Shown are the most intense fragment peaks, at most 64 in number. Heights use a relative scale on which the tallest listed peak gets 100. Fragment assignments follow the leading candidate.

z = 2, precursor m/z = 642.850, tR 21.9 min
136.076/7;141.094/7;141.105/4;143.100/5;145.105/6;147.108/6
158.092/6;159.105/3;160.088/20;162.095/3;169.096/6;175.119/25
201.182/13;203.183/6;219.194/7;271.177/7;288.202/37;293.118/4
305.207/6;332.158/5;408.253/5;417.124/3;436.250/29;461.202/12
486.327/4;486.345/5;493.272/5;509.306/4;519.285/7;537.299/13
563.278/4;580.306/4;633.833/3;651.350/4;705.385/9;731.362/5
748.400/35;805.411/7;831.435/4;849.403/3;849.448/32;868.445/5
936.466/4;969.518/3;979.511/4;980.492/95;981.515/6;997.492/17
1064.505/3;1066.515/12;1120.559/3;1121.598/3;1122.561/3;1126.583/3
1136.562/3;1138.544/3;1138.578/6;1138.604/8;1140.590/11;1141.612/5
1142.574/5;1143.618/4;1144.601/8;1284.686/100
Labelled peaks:
m/z 175.119: y1
m/z 288.202: y2
m/z 580.306: y4
m/z 651.350: y5
m/z 748.400: y6
m/z 849.448: y7
m/z 436.250: b1
m/z 537.299: b2
m/z 705.385: b4
m/z 868.445: b5
m/z 997.492: b6
m/z 158.092: y1-17
m/z 271.177: y2-17
m/z 563.278: y4-17
m/z 731.362: y6-17
m/z 831.435: y7-18
m/z 519.285: b2-18
m/z 408.253: a1
m/z 509.306: a2
m/z 633.833: p-18(2+)
m/z 1284.686: p
m/z 332.158: int PAY
m/z 461.202: int PAYE
m/z 136.076: imm Y
Proposed peptide: (+304.21)-MTPAYEIR
Confidence in the match: 99%
Modified residues: an iTRAQ 8-plex tag on the N-terminus; Calculated mass: 1283.6851 Da; Bonds covered: 7 of 7; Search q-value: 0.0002; Species: Mus musculus; Observed mass: 1283.685 Da

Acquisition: The material is from Mus musculus. Experimental condition: material: cultured fibroblast cells; time: 24 h treatment; medium: DMEM with 10% fetal bovine serum; mixed in run: normal NIH-3T3 and Ras-transformed NIH-3T3 cells treated with vehicle (DMSO), geldanamycin, PU-H71 or pochoxime A. Protease used: trypsin. The instrument was TripleTOF 5600.